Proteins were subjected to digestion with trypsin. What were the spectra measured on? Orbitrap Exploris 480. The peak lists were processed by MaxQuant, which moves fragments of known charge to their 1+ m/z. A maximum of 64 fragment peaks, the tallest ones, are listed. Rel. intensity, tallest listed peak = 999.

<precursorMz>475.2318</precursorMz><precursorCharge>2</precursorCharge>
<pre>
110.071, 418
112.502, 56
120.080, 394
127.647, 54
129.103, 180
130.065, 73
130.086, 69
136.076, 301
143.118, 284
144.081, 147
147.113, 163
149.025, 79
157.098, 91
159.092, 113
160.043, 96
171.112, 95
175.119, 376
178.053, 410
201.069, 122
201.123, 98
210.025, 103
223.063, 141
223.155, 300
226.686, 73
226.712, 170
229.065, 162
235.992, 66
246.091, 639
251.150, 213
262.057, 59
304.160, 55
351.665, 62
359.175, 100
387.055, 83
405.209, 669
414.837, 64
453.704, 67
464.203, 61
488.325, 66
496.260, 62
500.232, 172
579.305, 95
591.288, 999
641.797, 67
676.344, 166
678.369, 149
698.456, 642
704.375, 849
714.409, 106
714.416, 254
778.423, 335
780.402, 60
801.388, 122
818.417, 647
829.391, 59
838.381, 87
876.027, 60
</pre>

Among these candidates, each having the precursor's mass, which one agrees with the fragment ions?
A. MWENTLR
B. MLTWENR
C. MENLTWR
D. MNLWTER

MNLWTER, option D. Match counts for b and y ions: 2 for A, 2 for B, 2 for C and 8 for D.

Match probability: 99%
Ion assignments:
159.092,imm. W
175.119,y1
229.065,b2-NH3
246.091,b2
304.160,y2
359.175,b3
405.209,y3
591.288,y4
704.375,y5
801.388,y6-NH3
818.417,y6